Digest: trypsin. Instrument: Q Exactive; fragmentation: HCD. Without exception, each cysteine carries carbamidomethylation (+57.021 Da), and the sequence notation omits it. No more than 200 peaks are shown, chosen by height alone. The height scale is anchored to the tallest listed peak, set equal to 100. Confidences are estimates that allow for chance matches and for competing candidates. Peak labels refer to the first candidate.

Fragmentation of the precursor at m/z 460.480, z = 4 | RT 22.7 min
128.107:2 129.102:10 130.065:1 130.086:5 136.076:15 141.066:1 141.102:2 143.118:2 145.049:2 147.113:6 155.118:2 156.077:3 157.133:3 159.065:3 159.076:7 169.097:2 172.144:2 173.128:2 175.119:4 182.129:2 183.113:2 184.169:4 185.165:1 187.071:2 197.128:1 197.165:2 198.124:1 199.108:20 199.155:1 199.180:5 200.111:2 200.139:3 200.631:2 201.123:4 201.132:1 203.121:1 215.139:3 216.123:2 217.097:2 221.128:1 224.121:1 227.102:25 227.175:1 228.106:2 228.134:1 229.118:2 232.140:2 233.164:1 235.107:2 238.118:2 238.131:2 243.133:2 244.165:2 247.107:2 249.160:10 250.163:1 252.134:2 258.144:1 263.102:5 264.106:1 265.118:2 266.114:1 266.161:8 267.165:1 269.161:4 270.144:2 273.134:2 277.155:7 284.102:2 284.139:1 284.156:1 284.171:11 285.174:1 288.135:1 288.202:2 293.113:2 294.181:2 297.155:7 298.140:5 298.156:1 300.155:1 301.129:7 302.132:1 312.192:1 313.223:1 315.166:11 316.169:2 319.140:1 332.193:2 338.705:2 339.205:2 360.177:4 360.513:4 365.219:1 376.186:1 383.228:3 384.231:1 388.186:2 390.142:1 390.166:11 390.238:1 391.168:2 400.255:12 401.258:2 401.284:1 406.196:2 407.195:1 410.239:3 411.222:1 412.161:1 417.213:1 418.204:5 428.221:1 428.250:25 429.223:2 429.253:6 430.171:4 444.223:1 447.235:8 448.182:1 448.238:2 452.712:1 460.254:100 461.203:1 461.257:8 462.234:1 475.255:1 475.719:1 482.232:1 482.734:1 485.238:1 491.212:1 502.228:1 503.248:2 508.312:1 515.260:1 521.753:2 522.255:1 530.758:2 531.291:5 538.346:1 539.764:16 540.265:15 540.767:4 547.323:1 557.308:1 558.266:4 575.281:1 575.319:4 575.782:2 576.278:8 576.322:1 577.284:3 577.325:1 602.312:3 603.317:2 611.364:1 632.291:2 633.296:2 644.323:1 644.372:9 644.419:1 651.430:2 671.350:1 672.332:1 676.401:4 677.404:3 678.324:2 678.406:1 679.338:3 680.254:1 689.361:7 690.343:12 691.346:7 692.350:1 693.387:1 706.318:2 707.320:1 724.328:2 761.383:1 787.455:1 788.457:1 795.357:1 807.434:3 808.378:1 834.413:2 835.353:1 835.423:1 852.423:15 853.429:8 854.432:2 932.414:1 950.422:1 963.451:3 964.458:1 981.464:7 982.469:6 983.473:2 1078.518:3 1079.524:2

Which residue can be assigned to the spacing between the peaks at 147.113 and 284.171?
The observed gap, 137.058, agrees with the residue mass of histidine (H), 137.059.

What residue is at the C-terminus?
K, that is, lysine.

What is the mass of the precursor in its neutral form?
In daltons, 1837.891, from (m/z − 1.00728) × 4.

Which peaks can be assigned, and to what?
147.113: y1, 284.171: y2, 447.235: y3, 224.121: y3++, 576.278: y4, 689.361: y5, 852.423: y6, 981.464: y7, 1078.518: y8, 539.764: y8++, 360.177: y8+++, 575.281: y9++, 200.139: b2, 315.166: b3, 428.250: b4, 575.319: b5, 690.343: b6, 761.383: b7, 129.102: y1-H2O, 130.086: y1-NH3, 266.161: y2-H2O, 429.223: y3-H2O, 558.266: y4-H2O, 671.350: y5-H2O, 834.413: y6-H2O, 418.204: y6-NH3++, 963.451: y7-H2O, 482.232: y7-H2O++, 530.758: y8-H2O++, 182.129: b2-H2O, 183.113: b2-NH3, 297.155: b3-H2O, 298.140: b3-NH3, 410.239: b4-H2O, 411.222: b4-NH3, 557.308: b5-H2O, 672.332: b6-H2O, 485.238: b9-H2O++, 172.144: a2, 400.255: a4, 547.323: a5, 141.102: int. AP-CO, 159.076: int. AD-CO, 169.097: int. AP, 187.071: int. AD, 199.108: int. PE-CO, 201.123: int. DI-CO, 215.139: int. IE-CO, 227.102: int. PE, 229.118: int. DI, 235.107: int. FD-CO, 243.133: int. IE, 249.160: int. YI-CO, 263.102: int. FD, 265.118: int. EY-CO, 273.134: int. YH-CO, 277.155: int. YI, 293.113: int. EY, 300.155: int. ADI, 301.129: int. YH, 376.186: int. DIF, 388.186: int. EYI-H2O, 390.166: int. PEY, 406.196: int. EYI, 412.161: int. EYH-H2O, 430.171: int. EYH, 461.203: int. APEY, 491.212: int. DIFD, 503.248: int. PEYI, 632.291: int. PEYIE, 795.357: int. PEYIEY, 136.076: Y immonium, 200.111: int. PE-CO 13C, 228.106: int. PE 13C, 250.163: int. YI-CO 13C, 264.106: int. FD 13C, 267.165: y2-H2O 13C, 285.174: y2 13C, 298.156: b3-H2O 13C, 302.132: int. YH 13C, 316.169: b3 13C, 360.513: y8+++ 13C, 391.168: int. PEY 13C, 401.258: a4 13C, 407.195: int. EYI 13C, 429.253: b4 13C, 448.238: y3 13C, 482.734: y7-H2O++ 13C, 540.265: y8++ 13C, 540.767: y8++ 13C2, 576.322: b5 13C, 577.284: y4 13C, 577.325: b5 13C2, 691.346: b6 13C, 692.350: b6 13C2, 835.423: y6-H2O 13C, 853.429: y6 13C, 854.432: y6 13C2, 964.458: y7-H2O 13C, 982.469: y7 13C, 983.473: y7 13C2, 1079.524: y8 13C

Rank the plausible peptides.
{"KADIFDAPEYIEYHK": "secure"}

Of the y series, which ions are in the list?
y1, y2, y3, y4, y5, y6, y7, y8 and y9.